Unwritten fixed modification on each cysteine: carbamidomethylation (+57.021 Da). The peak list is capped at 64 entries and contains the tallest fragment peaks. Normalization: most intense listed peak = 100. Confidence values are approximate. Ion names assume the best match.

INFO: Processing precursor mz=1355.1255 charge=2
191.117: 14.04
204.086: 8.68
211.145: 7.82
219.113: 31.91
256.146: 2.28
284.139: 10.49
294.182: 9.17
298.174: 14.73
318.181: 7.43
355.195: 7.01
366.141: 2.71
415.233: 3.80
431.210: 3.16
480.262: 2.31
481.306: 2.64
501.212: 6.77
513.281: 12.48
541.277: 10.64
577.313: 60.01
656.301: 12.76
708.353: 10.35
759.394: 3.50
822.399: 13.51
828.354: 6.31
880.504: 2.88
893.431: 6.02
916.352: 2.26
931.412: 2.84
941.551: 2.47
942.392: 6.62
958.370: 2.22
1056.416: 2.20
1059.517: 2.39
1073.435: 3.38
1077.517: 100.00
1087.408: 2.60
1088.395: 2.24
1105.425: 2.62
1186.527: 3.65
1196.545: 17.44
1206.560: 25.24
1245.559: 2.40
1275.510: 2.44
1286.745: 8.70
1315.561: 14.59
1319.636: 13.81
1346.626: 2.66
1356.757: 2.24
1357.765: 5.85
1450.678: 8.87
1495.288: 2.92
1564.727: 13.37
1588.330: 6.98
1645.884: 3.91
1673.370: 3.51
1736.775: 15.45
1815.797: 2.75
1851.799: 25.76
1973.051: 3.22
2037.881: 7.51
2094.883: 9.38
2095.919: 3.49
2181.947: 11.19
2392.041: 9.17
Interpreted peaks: 294.182 y2 +FK, 480.262 y3 +W, 577.313 y4 +P, 708.353 y5 +M, 822.399 y6 +N, 893.431 y7 +A, 1077.517 y9 +PS, 1206.560 y10 +E, 1319.636 y11 +L, 1450.678 y12 +M, 1564.727 y13 +N, 1736.775 y15 +GD, 1851.799 y16 +N(deam), 2037.881 y17 +W, 2094.883 y18 +G, 2181.947 y19 +S, 1196.545 y21^2+ +PI, 219.113 b2 +AF, 318.181 b3 +V, 415.233 b4 +P, 1059.517 y9-H2O, 191.117 a2, 1346.626 precursor-NH3^2+, 211.145 int(PI), 256.146 int(PW-CO), 284.139 int(PW), 298.174 int(PIS), 355.195 int(PISG), 431.210 int(PWF), 501.212 int(PSANM), 541.277 int(PISGW), 656.301 int(PISGWN(deam))
Leading candidate: AFVPISGWN(deam)GDNMLEPSANMPWFK - very strong
Intensity explained: 77%
Observed mass: 2708.236 Da

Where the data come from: The sample is from Homo sapiens. Fragment ions were generated by HCD.